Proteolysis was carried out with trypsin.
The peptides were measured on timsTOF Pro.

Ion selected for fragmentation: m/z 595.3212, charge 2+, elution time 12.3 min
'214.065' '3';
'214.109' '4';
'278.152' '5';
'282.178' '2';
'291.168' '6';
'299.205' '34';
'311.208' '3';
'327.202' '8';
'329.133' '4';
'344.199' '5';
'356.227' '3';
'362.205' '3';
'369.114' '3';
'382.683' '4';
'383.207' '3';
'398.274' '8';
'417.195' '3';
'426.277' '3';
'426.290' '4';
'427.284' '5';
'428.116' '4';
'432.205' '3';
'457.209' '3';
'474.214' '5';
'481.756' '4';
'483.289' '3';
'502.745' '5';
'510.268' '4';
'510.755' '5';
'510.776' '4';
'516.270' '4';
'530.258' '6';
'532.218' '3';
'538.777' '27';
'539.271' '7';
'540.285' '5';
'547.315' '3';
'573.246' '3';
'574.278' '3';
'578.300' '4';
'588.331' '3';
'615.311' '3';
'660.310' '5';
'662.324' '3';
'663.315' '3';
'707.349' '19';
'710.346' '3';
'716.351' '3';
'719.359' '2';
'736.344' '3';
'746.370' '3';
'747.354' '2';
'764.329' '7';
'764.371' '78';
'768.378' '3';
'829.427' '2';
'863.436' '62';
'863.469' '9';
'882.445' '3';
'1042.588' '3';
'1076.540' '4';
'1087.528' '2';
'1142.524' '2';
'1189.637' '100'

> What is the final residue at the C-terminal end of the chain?
K = lysine.

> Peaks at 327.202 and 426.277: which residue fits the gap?
Observed 99.075, residue mass 99.068, matched to valine (V).

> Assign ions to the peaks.
291.168 y3
299.205 a4
327.202 b4
362.205 y4
382.683 y7++
398.274 a5
426.277 b5
474.214 GC(cam)K(cam)A internal
481.756 y9++
483.289 b6
510.268 y10++
530.258 y11-NH3++
538.777 y11++
547.315 y5
707.349 y6
746.370 y7-H2O
747.354 y7-NH3
764.371 y7
863.436 y8
882.445 b9-NH3
1076.540 y11
1189.637 parent

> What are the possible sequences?
#1 LGGVVGC(cam)K(cam)ASGK (prob. 90%)

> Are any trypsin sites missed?
It has none.

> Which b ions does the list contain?
b4, b5 and b6.

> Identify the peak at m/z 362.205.
m/z 362.205 = y4; the last 4 residues (ASGK), charge 1+.

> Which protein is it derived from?
SH3 domain protein (CCNA_03169, A0A0H3CAX6), residues 40 to 51.